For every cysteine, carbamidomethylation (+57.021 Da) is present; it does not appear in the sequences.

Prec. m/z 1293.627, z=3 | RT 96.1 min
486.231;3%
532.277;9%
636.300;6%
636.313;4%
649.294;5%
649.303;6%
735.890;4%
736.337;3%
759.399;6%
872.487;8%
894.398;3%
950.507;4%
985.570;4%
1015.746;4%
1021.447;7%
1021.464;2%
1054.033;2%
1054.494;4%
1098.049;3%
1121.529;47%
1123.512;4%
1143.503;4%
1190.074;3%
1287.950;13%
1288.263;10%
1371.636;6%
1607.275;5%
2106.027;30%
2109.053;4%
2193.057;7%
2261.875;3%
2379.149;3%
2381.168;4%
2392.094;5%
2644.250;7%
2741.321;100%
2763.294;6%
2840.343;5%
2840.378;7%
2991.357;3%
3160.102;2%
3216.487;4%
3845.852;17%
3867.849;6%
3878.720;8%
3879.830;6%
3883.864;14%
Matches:
1) QNFIYSGTQVPPPADASPGGNFYGGGNAEILNLDEIR 0.90
Modified residues: none
Formula: C172H256N46O57
Calculated mass: 3877.8547 Da
Explained intensity: 66%
Neutral mass: 3877.859 Da
Ions assigned: 486.231 (b_4-NH3), 532.277 (y_4), 649.294 (b_5-NH3), 735.890 (y_14²⁺), 736.337 (b_6-NH3), 759.399 (y_6), 872.487 (y_7), 894.398 (b_8-NH3), 985.570 (y_8), 1021.464 (b_9-H2O), 1121.529 (b_10-NH3), 1190.074 (y_23²⁺), 1287.950 (precursor-NH3³⁺), 1607.275 (y_32²⁺), 2106.027 (y_20), 2193.057 (y_21), 2379.149 (y_23), 2392.094 (b_23-NH3), 2644.250 (y_26), 2741.321 (y_27), 2840.378 (y_28), 3216.487 (b_32-H2O)

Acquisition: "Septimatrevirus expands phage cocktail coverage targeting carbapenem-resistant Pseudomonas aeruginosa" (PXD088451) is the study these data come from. Protease used: trypsin. Data were collected on timsTOF HT.